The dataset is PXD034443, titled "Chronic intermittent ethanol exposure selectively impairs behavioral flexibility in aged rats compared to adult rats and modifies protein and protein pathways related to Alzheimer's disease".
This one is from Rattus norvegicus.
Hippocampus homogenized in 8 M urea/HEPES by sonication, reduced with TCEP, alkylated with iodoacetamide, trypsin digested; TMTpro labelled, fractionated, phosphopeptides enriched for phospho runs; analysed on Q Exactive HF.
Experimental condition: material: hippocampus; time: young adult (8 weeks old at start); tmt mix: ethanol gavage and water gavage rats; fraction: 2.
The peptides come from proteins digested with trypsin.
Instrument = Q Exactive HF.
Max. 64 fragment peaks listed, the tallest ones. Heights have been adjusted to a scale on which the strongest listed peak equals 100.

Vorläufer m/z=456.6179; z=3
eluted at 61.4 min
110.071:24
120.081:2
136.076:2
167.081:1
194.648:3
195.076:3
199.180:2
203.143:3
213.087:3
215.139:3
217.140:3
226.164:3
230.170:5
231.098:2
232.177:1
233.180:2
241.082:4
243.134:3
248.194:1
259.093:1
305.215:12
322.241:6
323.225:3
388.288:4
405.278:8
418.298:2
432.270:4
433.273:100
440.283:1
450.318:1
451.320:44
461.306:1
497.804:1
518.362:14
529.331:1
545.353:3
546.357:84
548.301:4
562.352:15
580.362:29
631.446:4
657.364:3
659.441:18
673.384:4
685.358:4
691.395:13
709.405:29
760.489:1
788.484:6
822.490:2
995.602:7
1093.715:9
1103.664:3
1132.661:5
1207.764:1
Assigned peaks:
ion	m/z
y1 +K(tmtpro)	451.320
y1^2	226.164
y2 +E	580.362
y3 +E	709.405
y4 +L	822.490
b1 +(tmtpro)-I	418.298
b3 +AG	546.357
b4 +L	659.441
b5 +E	788.484
y2-H2O	562.352
y3-H2O	691.395
a3	518.362
a4	631.446
a5	760.489
internal LE-CO	215.139
internal EE-CO	231.098
internal EE-H2O	241.082
internal LE	243.134
internal EE	259.093
cleaved tag	305.215
What it could be:
  (tmtpro)-IAGLEEK(tmtpro) (probable, 95%)
Chemical formula: C49[13C]14H108N10[15N]4O18; Monoisotopic mass: 1366.8317 Da; Explained intensity: 56%; Bonds covered: 5 of 6; Taxon: Rattus norvegicus; Neutral mass: 1366.832 Da